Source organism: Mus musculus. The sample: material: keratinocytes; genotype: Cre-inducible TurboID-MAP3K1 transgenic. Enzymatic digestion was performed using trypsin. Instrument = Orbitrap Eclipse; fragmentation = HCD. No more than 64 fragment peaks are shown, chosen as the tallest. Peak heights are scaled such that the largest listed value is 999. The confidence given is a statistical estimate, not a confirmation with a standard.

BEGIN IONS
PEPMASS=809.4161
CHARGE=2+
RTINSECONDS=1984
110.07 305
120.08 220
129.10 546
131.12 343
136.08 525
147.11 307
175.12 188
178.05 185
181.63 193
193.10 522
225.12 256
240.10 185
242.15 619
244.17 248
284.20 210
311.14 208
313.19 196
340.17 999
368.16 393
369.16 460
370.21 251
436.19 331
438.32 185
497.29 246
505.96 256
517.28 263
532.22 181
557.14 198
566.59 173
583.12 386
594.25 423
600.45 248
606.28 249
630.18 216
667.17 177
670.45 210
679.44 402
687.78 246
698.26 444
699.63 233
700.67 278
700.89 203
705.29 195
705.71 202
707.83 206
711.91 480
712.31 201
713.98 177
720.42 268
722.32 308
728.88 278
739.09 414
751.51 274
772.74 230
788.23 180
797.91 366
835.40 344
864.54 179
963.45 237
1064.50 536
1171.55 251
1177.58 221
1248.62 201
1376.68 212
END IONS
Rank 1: LQQALTQLQSAC[Carbamidomethyl]EK (0.99)
Elemental formula: C67H116N20O24S; Mass error: -1.0 ppm; Matched intensity: 27%; Backbone bonds with an ion: 10 of 13; Order taken from the database: L1-Q2, S10-A11, C12-E13
Peak labels: 147.11 = y1 | 436.19 = y3 | 594.25 = y5 | 722.32 = y6 | 835.40 = y7 | 963.45 = y8 | 1064.50 = y9 | 1177.58 = y10 | 1248.62 = y11 | 1376.68 = y12 | 242.15 = b2 | 370.21 = b3 | 129.10 = y1-H2O | 705.29 = y6-NH3 | 225.12 = b2-NH3 | 313.19 = QAL internal